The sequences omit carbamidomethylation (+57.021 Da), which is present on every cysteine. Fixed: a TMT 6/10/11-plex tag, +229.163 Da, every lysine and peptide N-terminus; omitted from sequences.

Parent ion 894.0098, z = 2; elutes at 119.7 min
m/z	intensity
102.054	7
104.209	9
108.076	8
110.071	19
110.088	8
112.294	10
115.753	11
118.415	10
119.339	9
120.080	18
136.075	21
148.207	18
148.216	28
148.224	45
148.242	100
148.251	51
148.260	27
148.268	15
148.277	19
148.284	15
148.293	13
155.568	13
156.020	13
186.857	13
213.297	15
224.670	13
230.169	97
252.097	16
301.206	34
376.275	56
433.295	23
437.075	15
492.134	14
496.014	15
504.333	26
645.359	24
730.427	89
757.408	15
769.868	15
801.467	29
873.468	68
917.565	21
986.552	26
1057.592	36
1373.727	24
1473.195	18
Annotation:
| m/z | ion |
|---|---|
| 376.275 | y1 +K |
| 433.295 | y2 +G |
| 504.333 | y3 +A |
| 730.427 | y5 +PE |
| 801.467 | y6 +A |
| 1373.727 | y11 |
| 301.206 | b1 +A |
| 645.359 | b4 +ICA |
| 873.468 | b6 +LD |
| 986.552 | b7 +L |
| 1057.592 | b8 +A |
| 102.054 | imm E |
| 230.169 | intact tag |
ID: AICALDLAPEAGK
Match confidence: secure, 99%
Modifications: only the fixed ones; Molecular formula: C73[13C]8H137N17[15N]2O23S; Theoretical neutral mass: 1786.0065 Da; Precursor mass error: -0.8 ppm; Intensity explained: 45%; Cleavages seen: 9 of 12; Protein match: WD repeat-containing protein 54 beta-propeller domain-containing protein (WDR54, A0ABI7YEN1); Protein positions: 288-300; Taxon: Felis catus; Order taken from the database: C3-A4, L5-D6, P9-E10

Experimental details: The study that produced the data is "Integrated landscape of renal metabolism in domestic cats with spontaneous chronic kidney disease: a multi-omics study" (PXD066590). Taxonomy: Felis catus. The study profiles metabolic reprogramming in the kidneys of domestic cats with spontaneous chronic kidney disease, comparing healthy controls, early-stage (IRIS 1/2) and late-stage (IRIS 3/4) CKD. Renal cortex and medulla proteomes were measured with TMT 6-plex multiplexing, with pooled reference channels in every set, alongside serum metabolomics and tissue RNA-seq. Sample conditions: material: kidney cortex. Digestion enzyme: trypsin. Instrument: Orbitrap Fusion Lumos.